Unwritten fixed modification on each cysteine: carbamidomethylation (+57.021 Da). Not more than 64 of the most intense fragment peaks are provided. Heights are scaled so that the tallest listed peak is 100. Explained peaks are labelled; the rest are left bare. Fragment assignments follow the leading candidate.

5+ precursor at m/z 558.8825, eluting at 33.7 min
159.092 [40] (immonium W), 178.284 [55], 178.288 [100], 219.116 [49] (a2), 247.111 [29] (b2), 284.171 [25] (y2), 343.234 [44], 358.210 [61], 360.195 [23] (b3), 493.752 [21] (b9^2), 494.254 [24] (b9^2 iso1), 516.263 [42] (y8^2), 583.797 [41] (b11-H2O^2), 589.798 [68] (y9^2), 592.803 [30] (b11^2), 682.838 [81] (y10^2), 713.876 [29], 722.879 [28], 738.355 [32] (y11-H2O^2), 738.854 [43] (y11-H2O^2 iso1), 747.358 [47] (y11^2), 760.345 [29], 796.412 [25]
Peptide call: M[Oxidation]VLGKPQTDPTLEWFLSHCHIHK
Confidence: 0.90
Elemental formula: C126H192N34O34S2
Calculated monoisotopic mass: 2789.3782 Da
Matched intensity: 62%
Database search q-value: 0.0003
From protein: cAMP-activated global transcriptional regulator CRP (crp, P0ACK0)
Residues: 1-23
Order not shown by the fragments: M1-V2, G4-D9, P10-T11, L16-I21, H22-K23

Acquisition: organism=Escherichia coli. Experimental condition: run type: fraction series; strain: K12; material: affinity pull-down eluate from cell lysate; genotype: SPA-tagged yacL; treatment: anti-FLAG pull-down, bait YacL; extract: sulfo-SDA crosslinked tryptic peptides, peptide size exclusion fraction; fraction: SEC fraction 07. Digestion of the proteins employed trypsin. The experiment used Orbitrap Fusion Lumos as its mass spectrometer.